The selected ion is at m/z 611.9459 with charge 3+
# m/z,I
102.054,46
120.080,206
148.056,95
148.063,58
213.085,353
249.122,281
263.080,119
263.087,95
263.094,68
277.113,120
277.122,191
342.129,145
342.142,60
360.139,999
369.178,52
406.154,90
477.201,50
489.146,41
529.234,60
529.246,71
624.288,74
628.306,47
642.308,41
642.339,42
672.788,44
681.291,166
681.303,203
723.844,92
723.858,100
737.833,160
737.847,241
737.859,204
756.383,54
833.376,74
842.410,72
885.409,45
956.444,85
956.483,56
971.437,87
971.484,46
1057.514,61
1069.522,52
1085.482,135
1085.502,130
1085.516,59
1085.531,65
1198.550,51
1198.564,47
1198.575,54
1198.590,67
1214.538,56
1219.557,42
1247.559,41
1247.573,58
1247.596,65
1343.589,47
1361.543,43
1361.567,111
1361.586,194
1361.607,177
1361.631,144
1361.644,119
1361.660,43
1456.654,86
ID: FEEAEQVREENLPDE
How sure: 99%
Mods: none; Elemental formula: C77H116N20O32; Calculated monoisotopic mass: 1832.8065 Da; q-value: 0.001; Source protein: Golgi integral membrane protein 4 (GOLIM4, O00461); Organism: Homo sapiens; Observed mass: 1832.816 Da; Residues whose order the peaks leave open: F1-E2, E5-V7, R8-E10
Peak assignments: 148.06 -> y1, 263.09 -> y2, 360.14 -> y3, 277.12 -> b2, 406.15 -> b3, 477.20 -> b4, 833.38 -> b7, 1247.56 -> b10, 624.29 -> b10^2+, 1361.61 -> b11, 681.30 -> b11^2+, 737.85 -> b12^2+, 342.13 -> y3-H2O, 971.44 -> b8-H2O, 1343.59 -> b11-H2O, 672.79 -> b11-NH3^2+, 1456.65 -> b12-H2O, 249.12 -> a2, 1219.56 -> a10, 213.09 -> int PD, 529.23 -> int REEN, 102.05 -> Imm-E, 120.08 -> Imm-F

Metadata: The analysed material came from Homo sapiens. Experimental condition: run type: fraction series; strain: IHW09093; material: HLA-homozygous B lymphoblastoid cells; medium: RPMI with 15% fetal bovine serum and sodium pyruvate; extract: HLA-DQ-bound peptides (SPVL3 antibody affinity eluate); fraction: RP-HPLC fraction 19. The spectra come from peptides that were not subjected to protease digestion. Acquisition was done on TripleTOF 5600.